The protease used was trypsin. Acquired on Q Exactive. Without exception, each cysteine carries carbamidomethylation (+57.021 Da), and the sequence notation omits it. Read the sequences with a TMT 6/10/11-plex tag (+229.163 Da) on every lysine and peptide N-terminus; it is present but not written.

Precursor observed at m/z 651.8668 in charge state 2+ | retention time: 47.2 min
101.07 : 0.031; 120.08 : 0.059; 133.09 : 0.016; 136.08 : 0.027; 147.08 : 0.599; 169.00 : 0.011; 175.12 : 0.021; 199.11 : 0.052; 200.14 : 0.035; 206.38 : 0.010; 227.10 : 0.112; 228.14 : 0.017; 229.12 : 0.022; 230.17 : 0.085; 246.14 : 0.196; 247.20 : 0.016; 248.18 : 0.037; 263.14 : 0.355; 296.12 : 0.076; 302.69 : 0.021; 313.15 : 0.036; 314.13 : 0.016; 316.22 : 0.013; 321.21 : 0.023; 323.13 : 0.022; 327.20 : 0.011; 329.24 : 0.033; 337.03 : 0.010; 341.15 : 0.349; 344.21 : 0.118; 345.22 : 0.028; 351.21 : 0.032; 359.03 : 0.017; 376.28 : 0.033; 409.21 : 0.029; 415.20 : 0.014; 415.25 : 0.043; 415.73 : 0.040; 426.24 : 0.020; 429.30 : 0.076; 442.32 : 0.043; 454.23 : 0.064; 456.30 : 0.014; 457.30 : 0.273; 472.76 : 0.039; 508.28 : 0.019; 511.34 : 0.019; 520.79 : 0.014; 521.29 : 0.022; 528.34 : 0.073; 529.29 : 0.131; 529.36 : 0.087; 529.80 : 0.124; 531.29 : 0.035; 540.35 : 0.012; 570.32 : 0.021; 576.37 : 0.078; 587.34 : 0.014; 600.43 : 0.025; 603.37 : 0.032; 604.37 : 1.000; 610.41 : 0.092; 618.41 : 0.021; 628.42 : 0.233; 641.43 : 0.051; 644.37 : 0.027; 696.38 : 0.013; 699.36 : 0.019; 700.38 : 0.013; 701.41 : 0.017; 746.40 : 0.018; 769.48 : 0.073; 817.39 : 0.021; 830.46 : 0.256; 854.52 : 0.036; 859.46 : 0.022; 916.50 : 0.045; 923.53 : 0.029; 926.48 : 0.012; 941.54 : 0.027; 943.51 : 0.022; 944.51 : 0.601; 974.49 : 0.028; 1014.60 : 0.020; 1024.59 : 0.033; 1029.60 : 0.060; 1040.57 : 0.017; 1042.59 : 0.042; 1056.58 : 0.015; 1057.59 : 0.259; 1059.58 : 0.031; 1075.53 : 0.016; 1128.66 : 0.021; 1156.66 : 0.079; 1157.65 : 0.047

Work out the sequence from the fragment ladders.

The neutral mass calculated from the precursor m/z 651.8668 and charge 2+ is 1301.719 Da.

y-ion ladder, read starting at the C-terminus, from H2O plus a proton (19.018):
y1 147.08: +128.06 = Q
y2 246.14: +99.06 = V
y? 699.36: +453.22 = unidentified residues
End of the y ladder to MH+: 603.37 = unidentified residues

We read the b series from the N-terminus, starting from a proton (1.007):
b1 344.21: +343.20 = N with the terminal +229.16
b2 457.30: +113.09 = L/I
b3 604.37: +147.07 = F
b5 830.46: +226.09 = a gap that may be E + P (this step gives no order)
b6 944.51: +114.05 = N
b7 1057.59: +113.08 = L/I
b8 1156.66: +99.07 = V
From the final b ion to the full peptide (MH+, water subtracted): 128.06 = Q

Partial sequence: NLF[226.09 Da]NLVQ. I and L are not distinguished.

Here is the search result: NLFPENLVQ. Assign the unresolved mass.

- PE: calculated 226.095, observed 226.09
Total: 1301.718 Da calculated, 1301.719 Da from the precursor.

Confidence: confident, 99%
Peak assignments: b3 at 604.37, b6 at 944.51, y1 at 147.08, internal PEN at 341.15, b2 at 457.30, b7 at 1057.59, b5 at 830.46, y2 at 246.14, b1 at 344.21, internal PE at 227.10, tag ion at 230.17, b8 at 1156.66, a3 at 576.37, a2 at 429.30, internal PENL at 454.23, a7 at 1029.60, immonium F at 120.08, internal PE-CO at 199.11, immonium Q at 101.07, internal PEN-H2O at 323.13, y2-NH3 at 229.12, y6 at 699.36, y2-H2O at 228.14, b7-NH3 at 1040.57, b3-NH3 at 587.34, a1 at 316.22